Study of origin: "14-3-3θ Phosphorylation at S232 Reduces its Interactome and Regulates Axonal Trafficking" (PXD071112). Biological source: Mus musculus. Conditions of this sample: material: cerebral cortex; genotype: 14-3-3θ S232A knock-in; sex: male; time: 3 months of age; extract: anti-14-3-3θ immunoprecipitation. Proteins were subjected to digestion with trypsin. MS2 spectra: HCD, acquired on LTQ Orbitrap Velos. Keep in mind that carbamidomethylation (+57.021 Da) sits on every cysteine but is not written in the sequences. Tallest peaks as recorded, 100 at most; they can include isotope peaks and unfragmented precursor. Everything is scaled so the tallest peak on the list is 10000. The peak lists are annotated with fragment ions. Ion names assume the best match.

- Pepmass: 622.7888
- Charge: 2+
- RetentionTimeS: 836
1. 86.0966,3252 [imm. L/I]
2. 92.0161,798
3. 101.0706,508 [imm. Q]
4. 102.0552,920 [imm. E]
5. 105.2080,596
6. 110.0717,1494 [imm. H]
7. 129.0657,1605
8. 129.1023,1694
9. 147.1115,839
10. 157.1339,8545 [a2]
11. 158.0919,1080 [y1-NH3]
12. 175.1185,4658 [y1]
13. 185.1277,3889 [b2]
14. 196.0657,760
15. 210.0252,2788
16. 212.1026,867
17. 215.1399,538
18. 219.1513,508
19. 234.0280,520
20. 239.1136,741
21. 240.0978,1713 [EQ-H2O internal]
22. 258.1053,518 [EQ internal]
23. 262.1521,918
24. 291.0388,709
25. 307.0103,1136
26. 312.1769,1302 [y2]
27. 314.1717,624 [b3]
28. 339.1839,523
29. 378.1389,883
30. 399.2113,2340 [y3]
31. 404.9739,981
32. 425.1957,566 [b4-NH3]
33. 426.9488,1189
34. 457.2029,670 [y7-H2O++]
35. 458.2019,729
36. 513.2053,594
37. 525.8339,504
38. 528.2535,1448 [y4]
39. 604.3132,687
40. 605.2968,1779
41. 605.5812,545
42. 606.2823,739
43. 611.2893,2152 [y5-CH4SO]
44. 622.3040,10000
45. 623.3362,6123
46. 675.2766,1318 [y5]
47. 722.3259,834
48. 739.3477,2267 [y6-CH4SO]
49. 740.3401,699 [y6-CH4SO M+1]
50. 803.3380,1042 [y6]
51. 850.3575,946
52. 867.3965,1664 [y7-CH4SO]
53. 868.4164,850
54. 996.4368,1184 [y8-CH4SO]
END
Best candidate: ALEQQM[Oxidation]ESHR
Estimated probability: 99%
Alternative assignments: none found
PTMs: oxidation on M6
Monoisotopic mass: 1243.5615 Da
Share of listed intensity explained: 51%
Neutral mass: 1243.563 Da
Residues the ladder does not order: A1-L2